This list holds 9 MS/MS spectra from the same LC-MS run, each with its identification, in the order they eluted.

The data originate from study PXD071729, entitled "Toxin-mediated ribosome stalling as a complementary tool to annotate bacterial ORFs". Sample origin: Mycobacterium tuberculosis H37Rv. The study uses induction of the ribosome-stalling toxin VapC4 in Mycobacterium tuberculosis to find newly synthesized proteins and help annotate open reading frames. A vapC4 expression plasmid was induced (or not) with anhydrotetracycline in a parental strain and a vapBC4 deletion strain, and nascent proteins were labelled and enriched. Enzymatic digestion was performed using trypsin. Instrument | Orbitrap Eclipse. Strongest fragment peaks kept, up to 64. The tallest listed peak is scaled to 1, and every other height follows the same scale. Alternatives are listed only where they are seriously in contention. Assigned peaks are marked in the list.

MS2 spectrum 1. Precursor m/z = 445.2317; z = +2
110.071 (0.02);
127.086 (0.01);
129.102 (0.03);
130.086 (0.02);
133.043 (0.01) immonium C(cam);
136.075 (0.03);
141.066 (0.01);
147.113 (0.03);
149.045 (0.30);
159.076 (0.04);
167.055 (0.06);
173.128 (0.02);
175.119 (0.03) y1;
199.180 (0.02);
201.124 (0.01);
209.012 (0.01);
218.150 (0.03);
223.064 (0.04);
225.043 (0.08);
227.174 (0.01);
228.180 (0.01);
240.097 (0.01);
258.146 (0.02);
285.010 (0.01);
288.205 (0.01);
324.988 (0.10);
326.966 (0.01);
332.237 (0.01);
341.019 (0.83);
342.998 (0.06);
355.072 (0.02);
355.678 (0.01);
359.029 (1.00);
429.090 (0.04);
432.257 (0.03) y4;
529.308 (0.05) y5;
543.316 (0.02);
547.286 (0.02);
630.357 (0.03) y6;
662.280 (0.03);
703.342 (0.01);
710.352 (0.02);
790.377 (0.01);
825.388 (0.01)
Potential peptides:
#1 VC[+57.0215]TPGTVR (prob. 0.90)
Cleavages seen: 4 of 7; Protein match: Anthranilate synthase component 1 (trpE, P9WFX3); Species: Mycobacterium tuberculosis; Measured neutral mass: 888.449 Da

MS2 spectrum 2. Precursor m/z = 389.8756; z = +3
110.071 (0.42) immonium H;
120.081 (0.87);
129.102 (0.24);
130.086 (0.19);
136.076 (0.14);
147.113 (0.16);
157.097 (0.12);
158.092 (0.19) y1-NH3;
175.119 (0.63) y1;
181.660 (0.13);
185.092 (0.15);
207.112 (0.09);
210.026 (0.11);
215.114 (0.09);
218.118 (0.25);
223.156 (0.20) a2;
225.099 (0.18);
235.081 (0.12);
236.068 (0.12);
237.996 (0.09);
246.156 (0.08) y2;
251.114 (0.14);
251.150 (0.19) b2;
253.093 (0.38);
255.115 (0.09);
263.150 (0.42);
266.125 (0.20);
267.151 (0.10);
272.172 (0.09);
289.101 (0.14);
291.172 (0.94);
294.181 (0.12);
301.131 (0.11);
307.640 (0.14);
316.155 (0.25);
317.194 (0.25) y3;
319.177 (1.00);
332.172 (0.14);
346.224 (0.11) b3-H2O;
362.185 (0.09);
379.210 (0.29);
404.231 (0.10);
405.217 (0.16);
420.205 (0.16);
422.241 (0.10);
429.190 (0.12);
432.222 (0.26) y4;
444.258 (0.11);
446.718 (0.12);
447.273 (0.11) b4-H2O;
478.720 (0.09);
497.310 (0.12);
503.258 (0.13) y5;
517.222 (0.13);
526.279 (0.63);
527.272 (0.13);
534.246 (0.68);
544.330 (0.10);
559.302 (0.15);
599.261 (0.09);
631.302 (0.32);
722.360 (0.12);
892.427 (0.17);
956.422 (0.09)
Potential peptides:
#1 HILTEAADAAR (prob. 0.99)
Cleavages seen: 6 of 10; Protein match: Flavin-dependent thymidylate synthase (thyX, P9WG57); Species: Mycobacterium tuberculosis; Measured neutral mass: 1166.605 Da

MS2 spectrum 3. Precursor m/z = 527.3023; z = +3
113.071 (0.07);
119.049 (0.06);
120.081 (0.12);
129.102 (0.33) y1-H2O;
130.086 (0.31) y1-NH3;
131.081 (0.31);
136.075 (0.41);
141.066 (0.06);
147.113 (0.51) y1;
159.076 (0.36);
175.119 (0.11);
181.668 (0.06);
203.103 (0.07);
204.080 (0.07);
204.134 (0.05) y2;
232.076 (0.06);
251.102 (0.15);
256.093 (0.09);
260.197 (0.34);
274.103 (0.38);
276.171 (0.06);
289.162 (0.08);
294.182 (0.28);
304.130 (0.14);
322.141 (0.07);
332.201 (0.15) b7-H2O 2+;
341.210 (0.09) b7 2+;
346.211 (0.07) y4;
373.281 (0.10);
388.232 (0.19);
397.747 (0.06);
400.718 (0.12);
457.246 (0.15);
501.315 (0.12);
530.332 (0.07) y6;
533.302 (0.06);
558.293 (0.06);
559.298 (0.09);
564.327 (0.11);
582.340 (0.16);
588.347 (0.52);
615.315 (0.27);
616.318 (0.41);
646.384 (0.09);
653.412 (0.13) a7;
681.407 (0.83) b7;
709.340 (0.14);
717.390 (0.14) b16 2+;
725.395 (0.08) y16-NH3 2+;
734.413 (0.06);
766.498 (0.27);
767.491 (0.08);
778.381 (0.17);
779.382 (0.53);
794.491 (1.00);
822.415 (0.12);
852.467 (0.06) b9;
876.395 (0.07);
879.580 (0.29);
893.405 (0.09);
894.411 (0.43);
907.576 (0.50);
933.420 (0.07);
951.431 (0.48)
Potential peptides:
#1 IGLRPSGNGPTAIAAGK (prob. 0.90)
Cleavages seen: 6 of 16; Protein match: Uncharacterized protein Rv3403c (Rv3403c, P9WKZ5); Species: Mycobacterium tuberculosis; Measured neutral mass: 1578.885 Da
Probable co-eluting peptide: TGDYGTYFK, charge 2, m/z 526.24; its peaks: b2 159.076, b3 274.103, y2 294.182, y3 457.246, y4 558.293, y5 615.315, y6 778.381, y7 893.405

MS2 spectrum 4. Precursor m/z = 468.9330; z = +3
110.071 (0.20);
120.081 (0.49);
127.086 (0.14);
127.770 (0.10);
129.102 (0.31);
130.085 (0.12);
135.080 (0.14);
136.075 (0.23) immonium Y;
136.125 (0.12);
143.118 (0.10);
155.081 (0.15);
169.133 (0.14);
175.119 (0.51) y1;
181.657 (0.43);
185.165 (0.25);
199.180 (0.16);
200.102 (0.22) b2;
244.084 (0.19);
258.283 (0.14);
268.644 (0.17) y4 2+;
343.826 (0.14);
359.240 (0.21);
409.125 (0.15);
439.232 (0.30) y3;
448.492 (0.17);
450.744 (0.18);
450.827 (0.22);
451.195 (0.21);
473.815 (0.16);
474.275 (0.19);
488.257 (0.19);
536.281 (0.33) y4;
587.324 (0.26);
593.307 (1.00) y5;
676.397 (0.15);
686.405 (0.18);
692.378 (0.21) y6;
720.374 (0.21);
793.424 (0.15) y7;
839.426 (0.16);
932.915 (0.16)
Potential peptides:
#1 AQVVLTTVGPYTR (prob. 0.99)
Cleavages seen: 7 of 12; Protein match: Trans-acting enoyl reductase (Rv2953, P9WGV5); Species: Mycobacterium tuberculosis; Measured neutral mass: 1403.777 Da

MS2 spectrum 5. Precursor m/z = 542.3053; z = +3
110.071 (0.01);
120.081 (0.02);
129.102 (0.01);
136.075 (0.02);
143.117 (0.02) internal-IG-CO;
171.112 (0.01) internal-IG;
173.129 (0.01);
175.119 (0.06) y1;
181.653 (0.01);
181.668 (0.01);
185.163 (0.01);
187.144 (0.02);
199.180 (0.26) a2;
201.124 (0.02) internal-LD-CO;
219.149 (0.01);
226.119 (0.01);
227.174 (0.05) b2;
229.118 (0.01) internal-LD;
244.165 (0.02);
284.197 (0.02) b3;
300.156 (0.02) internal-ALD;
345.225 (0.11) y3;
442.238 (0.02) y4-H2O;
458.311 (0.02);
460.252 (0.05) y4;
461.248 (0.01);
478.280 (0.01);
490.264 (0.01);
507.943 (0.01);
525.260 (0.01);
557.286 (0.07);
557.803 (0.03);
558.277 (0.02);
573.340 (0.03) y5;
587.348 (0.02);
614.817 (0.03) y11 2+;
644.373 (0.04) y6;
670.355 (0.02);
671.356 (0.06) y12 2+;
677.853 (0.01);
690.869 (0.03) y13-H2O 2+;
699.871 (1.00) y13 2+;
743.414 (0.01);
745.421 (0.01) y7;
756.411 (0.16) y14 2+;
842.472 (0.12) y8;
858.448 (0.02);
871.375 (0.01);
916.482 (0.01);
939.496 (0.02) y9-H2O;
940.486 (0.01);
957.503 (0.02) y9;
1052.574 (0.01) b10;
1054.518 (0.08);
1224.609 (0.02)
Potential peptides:
#1 LIGLDRDPTALDVAR (prob. 0.99)
Cleavages seen: 12 of 14; Protein match: Ribosomal RNA small subunit methyltransferase H (rsmH, P9WJP1); Species: Mycobacterium tuberculosis; Measured neutral mass: 1623.894 Da

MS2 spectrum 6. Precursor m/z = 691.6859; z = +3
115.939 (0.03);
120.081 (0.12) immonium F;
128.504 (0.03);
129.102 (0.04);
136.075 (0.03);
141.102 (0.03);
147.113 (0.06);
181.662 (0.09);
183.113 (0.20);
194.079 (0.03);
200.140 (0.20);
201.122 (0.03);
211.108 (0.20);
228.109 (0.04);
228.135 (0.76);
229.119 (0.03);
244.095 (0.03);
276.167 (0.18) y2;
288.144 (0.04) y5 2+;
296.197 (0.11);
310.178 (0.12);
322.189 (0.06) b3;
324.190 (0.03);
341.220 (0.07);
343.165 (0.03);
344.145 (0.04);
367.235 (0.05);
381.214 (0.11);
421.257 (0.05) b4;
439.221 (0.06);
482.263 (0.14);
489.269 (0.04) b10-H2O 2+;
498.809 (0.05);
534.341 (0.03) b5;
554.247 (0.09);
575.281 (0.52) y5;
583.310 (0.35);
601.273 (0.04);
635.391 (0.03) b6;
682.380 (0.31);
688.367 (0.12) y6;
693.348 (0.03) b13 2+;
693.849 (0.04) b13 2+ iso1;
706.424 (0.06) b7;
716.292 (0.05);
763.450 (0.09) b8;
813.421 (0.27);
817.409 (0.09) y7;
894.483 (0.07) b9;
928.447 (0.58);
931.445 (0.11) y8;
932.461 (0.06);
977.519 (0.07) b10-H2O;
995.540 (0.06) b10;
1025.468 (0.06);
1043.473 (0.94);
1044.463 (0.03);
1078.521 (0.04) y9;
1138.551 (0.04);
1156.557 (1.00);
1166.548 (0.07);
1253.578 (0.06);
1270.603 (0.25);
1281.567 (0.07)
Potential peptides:
#1 LAHVLTAGMTFNELPSDTR (prob. 0.99)
Cleavages seen: 13 of 18; Protein match: Arginine deiminase (arcA, P9WQ05); Species: Mycobacterium tuberculosis; Measured neutral mass: 2072.036 Da
Probable co-eluting peptide: LNLDDMVTTAYK, charge 2, m/z 692.34; its peaks: y1 147.113, b2 228.135, y2 310.178, b3 341.220, y3 381.214, y4 482.263, y5 583.310, y6 682.380, y7 813.421, y8 928.447, y9 1043.473, y10 1156.557, y11 1270.603

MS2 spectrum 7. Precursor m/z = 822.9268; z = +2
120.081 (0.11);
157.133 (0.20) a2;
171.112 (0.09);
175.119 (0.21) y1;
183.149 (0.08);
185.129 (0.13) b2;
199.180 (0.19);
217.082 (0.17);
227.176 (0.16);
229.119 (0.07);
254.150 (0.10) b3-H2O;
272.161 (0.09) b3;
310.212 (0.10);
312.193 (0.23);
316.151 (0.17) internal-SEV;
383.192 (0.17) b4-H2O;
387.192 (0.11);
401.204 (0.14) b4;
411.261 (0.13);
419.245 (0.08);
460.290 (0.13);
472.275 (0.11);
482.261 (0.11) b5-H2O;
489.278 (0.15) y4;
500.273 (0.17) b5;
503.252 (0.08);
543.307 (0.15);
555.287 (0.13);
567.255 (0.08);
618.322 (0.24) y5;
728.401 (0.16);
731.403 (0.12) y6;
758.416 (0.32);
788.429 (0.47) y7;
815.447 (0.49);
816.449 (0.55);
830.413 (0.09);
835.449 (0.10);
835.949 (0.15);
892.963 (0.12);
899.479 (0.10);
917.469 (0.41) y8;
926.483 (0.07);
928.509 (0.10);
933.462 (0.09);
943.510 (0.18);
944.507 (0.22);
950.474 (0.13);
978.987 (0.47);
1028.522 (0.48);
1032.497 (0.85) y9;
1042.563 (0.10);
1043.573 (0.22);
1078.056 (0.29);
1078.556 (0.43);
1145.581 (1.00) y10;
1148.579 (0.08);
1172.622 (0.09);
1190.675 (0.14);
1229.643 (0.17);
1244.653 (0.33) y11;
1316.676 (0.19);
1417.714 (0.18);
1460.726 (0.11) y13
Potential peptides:
#1 ALSEVLDEGLELNSR (prob. 0.99)
Cleavages seen: 11 of 14; Protein match: Antitoxin VapB31 (vapB31, O53811); Species: Mycobacterium tuberculosis; Measured neutral mass: 1643.839 Da
Probable co-eluting peptide: ILTSGEVQPAIDMLR, charge 2, m/z 821.95; its peaks: b2 227.176, y3 419.245, b5 472.275, y7 815.447, y8 943.510

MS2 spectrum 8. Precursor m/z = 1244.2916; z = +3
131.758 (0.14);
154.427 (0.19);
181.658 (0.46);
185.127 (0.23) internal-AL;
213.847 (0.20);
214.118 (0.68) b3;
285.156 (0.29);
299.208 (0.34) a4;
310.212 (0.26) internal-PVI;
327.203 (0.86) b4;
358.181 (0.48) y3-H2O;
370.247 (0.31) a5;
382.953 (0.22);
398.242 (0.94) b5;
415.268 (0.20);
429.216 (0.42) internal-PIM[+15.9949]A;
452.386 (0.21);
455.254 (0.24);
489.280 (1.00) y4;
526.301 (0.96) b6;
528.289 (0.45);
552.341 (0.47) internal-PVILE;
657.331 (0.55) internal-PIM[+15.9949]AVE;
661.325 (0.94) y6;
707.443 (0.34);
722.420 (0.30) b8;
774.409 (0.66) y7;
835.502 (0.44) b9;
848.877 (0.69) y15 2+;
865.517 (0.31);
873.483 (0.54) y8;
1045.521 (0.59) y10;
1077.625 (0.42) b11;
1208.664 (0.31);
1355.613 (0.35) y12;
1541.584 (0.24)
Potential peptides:
#1 AAALAQPVILEPIM[+15.9949]AVEVTTPEDYM[+15.9949]GDVIGDLNSR (prob. 0.90)
Cleavages seen: 14 of 34; Protein match: Elongation factor G (fusA, P9WNM7); Species: Mycobacterium tuberculosis; Measured neutral mass: 3729.853 Da

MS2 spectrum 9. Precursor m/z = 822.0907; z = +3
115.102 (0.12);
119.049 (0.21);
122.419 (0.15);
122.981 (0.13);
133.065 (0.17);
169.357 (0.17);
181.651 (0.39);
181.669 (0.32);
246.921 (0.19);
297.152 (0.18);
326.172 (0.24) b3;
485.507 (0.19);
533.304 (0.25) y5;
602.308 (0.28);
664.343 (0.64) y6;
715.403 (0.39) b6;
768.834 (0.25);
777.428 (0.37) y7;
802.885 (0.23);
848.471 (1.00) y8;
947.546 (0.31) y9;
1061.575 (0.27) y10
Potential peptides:
#1 LPDIYIAMGQTAENVAIMTGISR (prob. 0.90)
Cleavages seen: 8 of 22; Protein match: Probable beta-ketoacyl CoA thiolase FadA3 (fadA3, O53422); Species: Mycobacterium tuberculosis; Measured neutral mass: 2463.250 Da